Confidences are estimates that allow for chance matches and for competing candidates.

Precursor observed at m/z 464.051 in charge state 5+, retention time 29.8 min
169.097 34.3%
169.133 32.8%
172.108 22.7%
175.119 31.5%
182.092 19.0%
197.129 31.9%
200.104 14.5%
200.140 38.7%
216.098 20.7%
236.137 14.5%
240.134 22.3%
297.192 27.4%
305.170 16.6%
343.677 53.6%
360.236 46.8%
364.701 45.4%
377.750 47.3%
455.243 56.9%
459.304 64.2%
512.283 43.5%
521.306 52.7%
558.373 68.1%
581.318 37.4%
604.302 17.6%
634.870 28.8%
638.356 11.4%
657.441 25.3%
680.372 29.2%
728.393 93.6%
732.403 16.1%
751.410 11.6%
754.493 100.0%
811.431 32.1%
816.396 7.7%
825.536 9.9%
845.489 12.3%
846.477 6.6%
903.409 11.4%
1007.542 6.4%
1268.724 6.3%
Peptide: MSSVKEEQDIKPVIKDEKGR (0.90)
Theoretical neutral mass: 2315.2155 Da
Explained intensity: 17%
Bonds covered: 6 of 19
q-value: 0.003
Taxon: Mus musculus
Observed mass: 2315.219 Da
Fragment ions: y1 (175.119) | y3 (360.236) | y5 (604.302) | y6 (732.403) | y7 (845.489) | y9 2+ (521.306) | y3-NH3 2+ (172.108) | y4-H2O 2+ (236.137)
Likely interfering peptide: SQKPAPAAPAKPGTSTAPVVVGKR (5+), giving b2 (216.098) | y4 (459.304) | b5 (512.283) | y5 (558.373) | y6 (657.441) | b7 (680.372) | b8 (751.410) | y7 (754.493) | y8 (825.536)

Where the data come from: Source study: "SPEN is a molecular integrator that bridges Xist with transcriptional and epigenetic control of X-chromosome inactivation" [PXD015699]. The analysed material came from Mus musculus. Experimental condition: material: nuclear extract; extract: GFP-trap immunoprecipitate. Proteolysis was carried out with trypsin. MS/MS on Q Exactive HF-X, fragmentation by HCD.